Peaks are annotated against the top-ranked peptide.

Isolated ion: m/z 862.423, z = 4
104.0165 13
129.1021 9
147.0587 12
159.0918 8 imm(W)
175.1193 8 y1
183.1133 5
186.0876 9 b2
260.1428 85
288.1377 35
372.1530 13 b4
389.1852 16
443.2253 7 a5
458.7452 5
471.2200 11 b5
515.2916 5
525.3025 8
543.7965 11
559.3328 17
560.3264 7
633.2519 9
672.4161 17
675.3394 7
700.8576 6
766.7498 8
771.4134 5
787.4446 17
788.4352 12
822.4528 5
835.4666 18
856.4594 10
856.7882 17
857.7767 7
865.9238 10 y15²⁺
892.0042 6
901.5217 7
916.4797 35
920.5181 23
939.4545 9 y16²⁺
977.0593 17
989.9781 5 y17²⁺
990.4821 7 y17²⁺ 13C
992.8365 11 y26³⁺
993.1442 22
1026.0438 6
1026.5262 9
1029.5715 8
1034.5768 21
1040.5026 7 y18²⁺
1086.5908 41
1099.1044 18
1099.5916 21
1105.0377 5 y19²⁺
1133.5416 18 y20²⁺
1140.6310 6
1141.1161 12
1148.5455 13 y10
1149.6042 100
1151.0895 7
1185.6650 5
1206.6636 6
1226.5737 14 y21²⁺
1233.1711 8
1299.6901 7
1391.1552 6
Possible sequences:
1. NAEGVPVSLQWGETTFGIQFHPEVTHSHEGR [90%]
PTMs: none | Formula: C153H224N44O48 | Share of listed intensity explained: 17% | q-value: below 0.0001 | Protein: GMP synthase (glutamine-hydrolyzing) (Amuc_0738, B2UQ39) | Organism: Akkermansia muciniphila | Measured neutral mass: 3445.663 Da | Residues the ladder does not order: N1-A2, E3-G4, P6-Q10, G17-H21, P22-G30

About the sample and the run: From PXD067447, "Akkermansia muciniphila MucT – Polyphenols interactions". Sample origin: Akkermansia muciniphila ATCC BAA-835. Recorded for this sample: strain: MucT (ATCC BAA-835); material: cells; medium: basal medium; treatment: vehicle control; time: 21 h. Digested with trypsin. Tandem mass spectra were obtained on Orbitrap Exploris 480 by means of HCD fragmentation.